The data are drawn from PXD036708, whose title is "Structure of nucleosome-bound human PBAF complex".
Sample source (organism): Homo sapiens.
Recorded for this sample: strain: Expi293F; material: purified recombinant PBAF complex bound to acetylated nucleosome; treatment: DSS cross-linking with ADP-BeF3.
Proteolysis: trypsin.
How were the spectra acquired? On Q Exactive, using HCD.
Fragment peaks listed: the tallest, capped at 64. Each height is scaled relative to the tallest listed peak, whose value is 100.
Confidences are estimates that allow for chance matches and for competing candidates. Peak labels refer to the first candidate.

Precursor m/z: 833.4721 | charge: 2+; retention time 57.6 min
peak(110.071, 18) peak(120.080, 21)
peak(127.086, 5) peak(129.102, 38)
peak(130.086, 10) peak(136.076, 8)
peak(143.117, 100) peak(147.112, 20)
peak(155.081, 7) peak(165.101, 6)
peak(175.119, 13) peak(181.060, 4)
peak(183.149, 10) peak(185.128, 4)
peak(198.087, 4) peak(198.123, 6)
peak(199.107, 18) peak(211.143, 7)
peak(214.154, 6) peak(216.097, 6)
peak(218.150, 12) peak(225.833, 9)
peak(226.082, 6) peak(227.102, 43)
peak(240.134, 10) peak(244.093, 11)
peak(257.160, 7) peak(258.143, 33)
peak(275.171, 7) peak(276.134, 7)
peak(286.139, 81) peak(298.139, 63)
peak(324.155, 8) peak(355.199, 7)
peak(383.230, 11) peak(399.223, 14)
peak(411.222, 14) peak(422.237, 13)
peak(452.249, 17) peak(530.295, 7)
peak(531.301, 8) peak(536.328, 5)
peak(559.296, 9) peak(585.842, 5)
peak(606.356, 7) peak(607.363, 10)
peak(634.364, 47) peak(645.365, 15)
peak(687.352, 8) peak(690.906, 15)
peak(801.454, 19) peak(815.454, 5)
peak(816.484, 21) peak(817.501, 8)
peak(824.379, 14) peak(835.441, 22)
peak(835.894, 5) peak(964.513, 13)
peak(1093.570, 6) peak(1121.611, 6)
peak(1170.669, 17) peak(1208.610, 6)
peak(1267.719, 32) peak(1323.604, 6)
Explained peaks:
y1	147.112
y2	218.150
y8	816.484
y11	1170.669
y11^2	585.842
y12	1267.719
y12^2	634.364
y13^2	690.906
b2	286.139
b3	399.223
y1-H2O	129.102
y1-NH3	130.086
a1	143.117
a2	258.143
internal LP-CO	183.149
internal LA	185.128
internal PE-CO	199.107
internal LP	211.143
internal PE	227.102
internal PPE	324.155
internal PEK	355.199
internal PPEK	452.249
Peptide candidates:
#1 [+57.0215]-LDLPPEKPLTSSLAK, 55%
#2 LD[+57.0215]LPPEKPLTSSLAK, 15%
Localization is not certain.
Precursor neutral mass: 1664.930 Da